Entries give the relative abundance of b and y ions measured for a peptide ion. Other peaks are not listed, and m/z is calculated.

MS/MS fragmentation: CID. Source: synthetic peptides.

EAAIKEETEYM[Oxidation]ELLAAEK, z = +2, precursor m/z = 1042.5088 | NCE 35
347.193 [8] y3
385.208 [5] b4
418.230 [14] y4
501.243 [1] b9²⁺
513.303 [3] b5
531.314 [11] y5
542.273 [1] y9²⁺
642.346 [10] b6
644.398 [10] y6
656.292 [1] b11²⁺
657.318 [1] y11²⁺
720.814 [3] b12²⁺
771.388 [12] b7
773.440 [9] y7
777.356 [5] b13²⁺
786.361 [1] y13²⁺
833.898 [1] b14²⁺
850.408 [41] y14²⁺
869.416 [3] b15²⁺
872.436 [7] b8
904.935 [2] b16²⁺
906.950 [10] y15²⁺
920.476 [10] y8
942.469 [15] y16²⁺
977.988 [18] y17²⁺
1001.479 [100] b9
1083.539 [22] y9
1164.542 [6] b10
1212.582 [15] y10
1311.577 [3] b11
1313.629 [27] y11
1440.620 [5] b12
1442.672 [25] y12
1553.704 [11] b13
1571.714 [38] y13
1666.788 [9] b14
1699.809 [16] y14
1737.825 [7] b15
1808.862 [5] b16
1812.894 [1] y15
1883.931 [1] y16
1937.905 [2] b17
1954.968 [1] y17

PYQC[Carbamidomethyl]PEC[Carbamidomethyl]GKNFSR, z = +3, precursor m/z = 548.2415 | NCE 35
175.119 [4] y1
205.113 [1] y3²⁺
261.123 [21] b2
262.135 [8] y4²⁺
262.151 [8] y2
326.182 [3] y5²⁺
354.693 [4] y6²⁺
389.182 [19] b3
409.219 [6] y3
434.708 [23] y7²⁺
499.230 [9] y8²⁺
523.262 [22] y4
547.756 [1] y9²⁺
549.213 [1] b4
617.753 [2] b10²⁺
627.771 [75] y10²⁺
646.265 [2] b5
651.357 [4] y5
691.801 [100] y11²⁺
708.379 [17] y6
734.803 [1] b12²⁺
773.332 [77] y12²⁺
775.308 [12] b6
868.409 [11] y7
935.339 [1] b7
992.360 [1] b8
997.452 [1] y8
1094.505 [9] y9
1120.455 [1] b9
1254.535 [1] y10

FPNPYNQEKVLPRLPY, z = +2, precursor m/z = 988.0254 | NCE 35
279.134 [1] y2
359.171 [2] b3
392.218 [2] y3
456.224 [1] b4
548.319 [4] y4
609.301 [1] b10²⁺
619.287 [2] b5
621.864 [1] y10²⁺
645.372 [100] y5
665.843 [1] b11²⁺
714.370 [1] b12²⁺
733.330 [4] b6
758.456 [67] y6
760.417 [10] y12²⁺
792.420 [13] b13²⁺
808.943 [81] y13²⁺
848.962 [31] b14²⁺
857.524 [42] y7
861.389 [3] b7
865.965 [49] y14²⁺
897.489 [5] b15²⁺
914.491 [31] y15²⁺
985.619 [1] y8
990.432 [1] b8
1114.662 [12] y9
1118.526 [11] b9
1217.595 [26] b10
1242.720 [9] y10
1330.679 [52] b11
1356.763 [11] y11
1427.732 [1] b12
1519.827 [3] y12
1583.833 [1] b13
1616.880 [14] y13
1696.917 [1] b14
1730.922 [5] y14
1827.975 [1] y15

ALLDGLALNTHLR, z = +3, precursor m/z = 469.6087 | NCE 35
175.119 [1] y1
185.128 [9] b2
213.135 [1] y3²⁺
263.658 [1] y4²⁺
288.203 [1] y2
298.213 [3] b3
320.680 [1] y5²⁺
377.222 [1] y6²⁺
412.741 [3] y7²⁺
413.239 [3] b4
425.262 [1] y3
497.793 [4] y9²⁺
526.310 [1] y4
555.307 [15] y10²⁺
583.345 [1] b6
611.849 [100] y11²⁺
616.854 [1] b12²⁺
640.353 [1] y5
654.382 [1] b7
668.391 [1] y12²⁺
753.437 [1] y6
767.466 [1] b8
824.474 [1] y7
881.509 [1] b9
994.579 [1] y9

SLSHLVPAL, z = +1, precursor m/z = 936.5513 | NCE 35
288.155 [1] b3
300.192 [1] y3
399.260 [1] y4
425.214 [3] b4
512.344 [1] y5
538.298 [23] b5
637.367 [100] b6
649.403 [1] y6
734.420 [1] b7
736.435 [1] y7
805.457 [7] b8
849.519 [1] y8

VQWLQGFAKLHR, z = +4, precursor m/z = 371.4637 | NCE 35
142.425 [1] y3³⁺
156.593 [1] y2²⁺
175.119 [4] y1
185.124 [2] y4³⁺
228.134 [27] b2
277.182 [31] y4²⁺
312.701 [21] y5²⁺
357.214 [12] y9³⁺
414.214 [61] b3
419.240 [100] y10³⁺
425.262 [8] y3
436.912 [1] b11³⁺
461.926 [15] y11³⁺
478.775 [31] y8²⁺
527.298 [73] b4
535.317 [3] y9²⁺
553.357 [3] y4
586.335 [1] b10²⁺
624.394 [1] y5
628.357 [1] y10²⁺
655.356 [3] b5
712.378 [2] b6
771.462 [1] y6
859.446 [1] b7
930.483 [1] b8

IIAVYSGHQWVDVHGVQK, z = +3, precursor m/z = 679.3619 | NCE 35
216.134 [1] y4²⁺
227.175 [4] b2
275.171 [1] y2
298.213 [4] b3
334.198 [2] y6²⁺
374.240 [1] y3
391.711 [1] y7²⁺
397.281 [2] b4
421.232 [1] b8²⁺
431.261 [3] y4
441.246 [1] y8²⁺
485.261 [1] b9²⁺
534.285 [1] y9²⁺
560.344 [1] b5
568.320 [2] y5
578.301 [2] b10²⁺
598.315 [2] y10²⁺
627.835 [1] b11²⁺
647.376 [7] b6
666.844 [7] y11²⁺
667.389 [7] y6
685.349 [1] b12²⁺
695.355 [5] y12²⁺
704.398 [1] b7
738.871 [10] y13²⁺
782.416 [4] y7
803.412 [2] b14²⁺
820.402 [38] y14²⁺
831.923 [2] b15²⁺
841.457 [1] b8
869.937 [19] y15²⁺
881.457 [4] b16²⁺
881.484 [4] y8
905.455 [100] y16²⁺
945.487 [4] b17²⁺
961.997 [5] y17²⁺
969.515 [1] b9
1067.563 [2] y9
1155.595 [1] b10
1195.622 [1] y10
1254.663 [1] b11
1332.681 [1] y11
1369.690 [1] b12
1389.702 [1] y12
1468.758 [1] b13

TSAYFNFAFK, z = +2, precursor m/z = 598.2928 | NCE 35
189.087 [7] b2
260.124 [13] b3
294.181 [8] y2
365.218 [6] y3
387.203 [1] y6²⁺
423.187 [16] b4
468.734 [4] y7²⁺
504.253 [16] y8²⁺
512.287 [7] y4
547.769 [7] y9²⁺
570.256 [6] b5
626.330 [27] y5
684.299 [3] b6
773.398 [100] y6
831.367 [13] b7
902.404 [4] b8
936.461 [83] y7
1007.499 [71] y8
1049.473 [10] b9
1094.531 [3] y9

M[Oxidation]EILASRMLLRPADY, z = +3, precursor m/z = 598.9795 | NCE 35
182.081 [3] y1
277.085 [7] b2
297.108 [1] y2
311.153 [1] y5²⁺
367.695 [1] y6²⁺
368.145 [1] y3
390.169 [19] b3
409.215 [4] b7²⁺
424.237 [1] y7²⁺
465.198 [5] y4
474.736 [3] b8²⁺
503.253 [3] b4
531.278 [5] b9²⁺
574.291 [2] b5
587.820 [5] b10²⁺
611.324 [11] y10²⁺
621.299 [4] y5
646.843 [25] y11²⁺
661.323 [1] b6
665.870 [6] b11²⁺
703.385 [58] y12²⁺
714.397 [1] b12²⁺
734.383 [12] y6
749.915 [3] b13²⁺
759.927 [100] y13²⁺
807.429 [33] b14²⁺
817.424 [1] b7
824.448 [14] y14²⁺
847.467 [4] y7
948.464 [1] b8
978.508 [2] y8
1061.548 [1] b9

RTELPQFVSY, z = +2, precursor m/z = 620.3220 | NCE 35
182.081 [5] y1
258.156 [1] b2
269.113 [58] y2
363.201 [1] b6²⁺
368.182 [8] y3
387.199 [2] b3
436.735 [27] b7²⁺
486.269 [71] b8²⁺
500.283 [37] b4
515.250 [10] y4
529.785 [100] b9²⁺
597.336 [2] b5
643.309 [1] y5
725.394 [18] b6
740.361 [31] y6
853.445 [2] y7
872.462 [28] b7
971.531 [99] b8
982.488 [1] y8
1058.563 [12] b9